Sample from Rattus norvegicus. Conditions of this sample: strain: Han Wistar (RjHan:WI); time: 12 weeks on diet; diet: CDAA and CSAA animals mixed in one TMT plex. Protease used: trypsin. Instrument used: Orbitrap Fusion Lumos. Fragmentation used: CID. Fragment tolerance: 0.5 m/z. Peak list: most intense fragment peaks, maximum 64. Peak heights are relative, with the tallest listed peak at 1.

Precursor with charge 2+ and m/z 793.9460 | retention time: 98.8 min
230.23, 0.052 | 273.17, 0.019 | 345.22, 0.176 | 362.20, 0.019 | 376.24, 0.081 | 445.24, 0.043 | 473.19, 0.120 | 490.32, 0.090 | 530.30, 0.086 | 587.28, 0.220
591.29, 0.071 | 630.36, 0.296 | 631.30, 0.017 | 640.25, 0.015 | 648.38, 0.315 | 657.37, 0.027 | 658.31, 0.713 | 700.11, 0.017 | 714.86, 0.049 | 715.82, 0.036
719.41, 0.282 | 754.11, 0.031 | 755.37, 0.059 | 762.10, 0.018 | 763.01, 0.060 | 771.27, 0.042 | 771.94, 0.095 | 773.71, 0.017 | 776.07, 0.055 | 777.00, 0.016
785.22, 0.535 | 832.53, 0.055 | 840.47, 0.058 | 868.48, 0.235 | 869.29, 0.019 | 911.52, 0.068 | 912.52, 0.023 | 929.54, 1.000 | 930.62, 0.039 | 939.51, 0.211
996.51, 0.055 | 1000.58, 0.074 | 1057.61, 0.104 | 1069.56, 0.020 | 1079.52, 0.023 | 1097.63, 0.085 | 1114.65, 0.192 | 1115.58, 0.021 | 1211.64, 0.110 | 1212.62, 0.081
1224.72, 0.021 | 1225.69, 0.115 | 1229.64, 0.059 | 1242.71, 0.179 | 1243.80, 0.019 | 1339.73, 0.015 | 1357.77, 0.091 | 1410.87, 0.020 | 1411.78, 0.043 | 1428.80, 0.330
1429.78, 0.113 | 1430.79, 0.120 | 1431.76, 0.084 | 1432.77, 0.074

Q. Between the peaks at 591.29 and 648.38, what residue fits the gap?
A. Observed difference: 57.09. Matching residue: glycine (G). Residue mass: 57.02.

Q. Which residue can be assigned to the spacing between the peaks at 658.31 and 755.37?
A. Observed 97.06, residue mass 97.05, matched to proline (P).

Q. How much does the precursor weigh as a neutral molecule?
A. 1585.877 Da, found by subtracting 1.00728 from the m/z and multiplying the difference by 2.

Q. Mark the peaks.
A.
- 376.24: y(1)
- 490.32: y(2)
- 591.29: y(3)
- 648.38: y(4)
- 719.41: y(5)
- 832.53: y(6)
- 929.54: y(7)
- 1000.58: y(8)
- 1057.61: y(9)
- 1114.65: y(10)
- 1242.71: y(11)
- 345.22: b(1)
- 473.19: b(2)
- 530.30: b(3)
- 587.28: b(4)
- 658.31: b(5)
- 755.37: b(6)
- 868.48: b(7)
- 939.51: b(8)
- 996.51: b(9)
- 1211.64: b(11)
- 1224.72: y(11)-H2O
- 1225.69: y(11)-NH3
- 1079.52: b(10)-H2O
- 445.24: a(2)
- 840.47: a(7)
- 630.36: a(5) or y(4)-H2O
- 1097.63: b(10) or y(10)-NH3
- 785.22: precursor-H2O^2+
- 869.29: b(7) M+1
- 930.62: y(7) M+1
- 1115.58: y(10) M+1
- 1212.62: b(11) M+1
- 1243.80: y(11) M+1

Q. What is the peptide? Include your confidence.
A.
1) [TMT6plex]-DQGGAPLAGTNK[TMT6plex] - confident, 99%

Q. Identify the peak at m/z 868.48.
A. m/z 868.48 is assigned as b(7), that is, the first 7 residues (DQGGAPL), charge 1+.

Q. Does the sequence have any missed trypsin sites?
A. No, none.

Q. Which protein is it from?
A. Fructose-bisphosphate aldolase B (Aldob, P00884), residues 110 to 121.